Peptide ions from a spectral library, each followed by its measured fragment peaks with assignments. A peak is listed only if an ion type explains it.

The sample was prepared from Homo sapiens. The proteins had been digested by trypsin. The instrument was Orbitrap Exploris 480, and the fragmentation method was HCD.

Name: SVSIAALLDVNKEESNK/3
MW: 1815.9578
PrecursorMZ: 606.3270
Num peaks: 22
159.113 100 a2
187.108 25 b2
254.150 6 int. SIA-H2O
256.130 9 b3-H2O
256.166 8 int. IAA
272.161 17 int. SIA
274.139 8 b3
343.198 12 int. SIAA
348.189 5 y3
588.302 10 y10 2+
644.844 10 y11 2+
680.360 14 y12 2+
715.879 29 y13 2+
772.421 5 y14 2+
815.936 33 y15 2+
848.407 9 y7
947.477 8 y8
1045.485 4 y9-NH3
1062.506 22 y9
1175.594 21 y10
1288.663 9 y11
1430.736 5 y13
Estimated probability: 99%

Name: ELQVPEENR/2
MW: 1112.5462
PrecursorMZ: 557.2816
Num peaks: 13
175.121 7 y1
215.139 30 a2
225.124 10 b2-H2O
243.133 5 b2
289.162 6 y2
322.654 10 y5 2+
353.183 30 b3-H2O
371.195 15 b3
627.272 5 y5-NH3
644.300 100 y5
743.370 23 y6
854.404 20 y7-NH3
871.426 14 y7
Estimated probability: 99%

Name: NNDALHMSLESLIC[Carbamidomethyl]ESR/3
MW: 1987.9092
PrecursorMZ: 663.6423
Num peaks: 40
173.128 12 int. SL-CO
175.119 8 y1
201.123 4 int. SL
212.067 9 b2-NH3
229.094 12 b2
262.152 22 y2
269.107 5 int. HM
276.115 7 y4 2+
332.658 9 y5 2+
344.119 5 b3
391.194 18 y3
415.158 3 b4
437.214 4 int. DALH
533.216 4 y4-H2O
551.225 100 y4
597.763 6 b11-H2O 2+
598.266 11 b11-NH3 2+
648.273 6 b6-NH3
731.351 7 y12 2+
777.392 20 y6
779.313 3 b7-NH3
796.340 6 b7
864.423 50 y7
866.354 10 b8-NH3
880.914 5 y15 2+
883.367 12 b8
975.452 4 y8-H2O
978.435 6 b9-H2O
979.431 7 b9-NH3
993.465 22 y8
996.447 7 b9
1106.541 6 y9
1108.473 5 b10-NH3
1125.498 9 b10
1193.581 15 y10
1194.530 22 b11-H2O
1212.525 10 b11
1307.618 8 b12-H2O
1324.636 10 y11
1325.628 11 b12
Estimated probability: 99%

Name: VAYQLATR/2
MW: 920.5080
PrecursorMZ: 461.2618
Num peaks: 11
101.071 10 imm. Q
136.076 100 imm. Y
143.118 46 a2
171.113 23 b2
175.119 23 y1
276.168 6 y2
347.204 21 y3
571.323 8 y5-NH3
588.346 38 y5
751.411 71 y6
822.448 43 y7
Estimated probability: 99%